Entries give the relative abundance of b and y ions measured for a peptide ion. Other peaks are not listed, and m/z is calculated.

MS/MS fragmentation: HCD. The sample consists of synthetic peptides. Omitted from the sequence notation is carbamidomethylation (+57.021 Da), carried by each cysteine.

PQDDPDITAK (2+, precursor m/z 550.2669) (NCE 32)
(147.113,24.7) = y1
(218.150,29.5) = y2
(226.119,70.3) = b2
(319.198,40.2) = y3
(322.684,9.0) = y6++
(341.146,22.3) = b3
(380.198,2.9) = y7++
(432.282,32.9) = y4
(456.173,64.1) = b4
(501.741,9.3) = y9++
(547.309,4.7) = y5
(644.361,100.0) = y6
(668.252,27.1) = b6
(759.388,17.7) = y7
(781.336,11.3) = b7
(874.415,81.3) = y8
(882.384,5.1) = b8
(953.421,3.1) = b9
(1002.474,32.3) = y9

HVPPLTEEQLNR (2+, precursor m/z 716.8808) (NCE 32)
(175.119,2.3) = y1
(237.135,39.5) = b2
(289.162,0.6) = y2
(402.246,0.7) = y3
(530.305,3.3) = y4
(550.291,13.0) = y9++
(598.817,100.0) = y10++
(659.347,3.4) = y5
(788.390,2.4) = y6
(889.437,8.5) = y7
(1002.521,5.4) = y8
(1099.574,12.1) = y9
(1196.627,78.5) = y10
(1295.695,1.1) = y11

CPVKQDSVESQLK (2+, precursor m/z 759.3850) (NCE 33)
(147.113,25.5) = y1
(258.091,18.6) = b2
(260.197,22.8) = y2
(357.159,100.0) = b3
(388.255,5.8) = y3
(475.287,27.5) = y4
(485.254,12.4) = b4
(522.245,8.7) = b9++
(565.761,9.1) = b10++
(581.309,14.9) = y10++
(604.330,15.5) = y5
(613.313,7.5) = b5
(629.790,7.8) = b11++
(630.843,4.0) = y11++
(679.370,15.6) = y12++
(686.332,3.4) = b12++
(703.398,3.3) = y6
(728.340,9.9) = b6
(790.430,19.5) = y7
(815.372,3.3) = b7
(905.457,26.0) = y8
(914.440,9.2) = b8
(1033.516,36.0) = y9
(1043.483,8.8) = b9
(1130.515,5.7) = b10
(1161.611,40.5) = y10
(1258.573,7.5) = b11
(1260.679,12.4) = y11
(1371.657,4.0) = b12

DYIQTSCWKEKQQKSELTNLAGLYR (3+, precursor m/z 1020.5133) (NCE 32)
(175.119,15.9) = y1
(279.098,100.0) = b2
(338.182,6.1) = y2
(392.182,31.3) = b3
(451.266,2.1) = y3
(508.288,16.7) = y4
(520.240,7.5) = b4
(579.325,19.0) = y5
(621.288,11.5) = b5
(682.880,9.9) = y12++
(692.409,10.3) = y6
(708.320,4.4) = b6
(746.910,1.9) = y13++
(784.364,3.3) = b12++
(806.452,16.7) = y7
(810.939,2.6) = y14++
(848.393,5.7) = b13++
(874.986,12.3) = y15++
(907.500,35.9) = y8
(912.441,9.6) = b14++
(939.508,8.2) = y16++
(955.957,2.9) = b15++
(1003.555,16.1) = y17++
(1077.020,4.7) = b17++
(1096.595,8.2) = y18++
(1149.626,15.2) = y10
(1176.610,11.0) = y19++
(1220.126,16.1) = y20++
(1236.658,33.0) = y11
(1270.650,20.1) = y21++
(1276.626,2.3) = b21++
(1311.567,3.5) = b10
(1334.679,10.9) = y22++
(1364.753,8.8) = y12
(1391.221,3.5) = y23++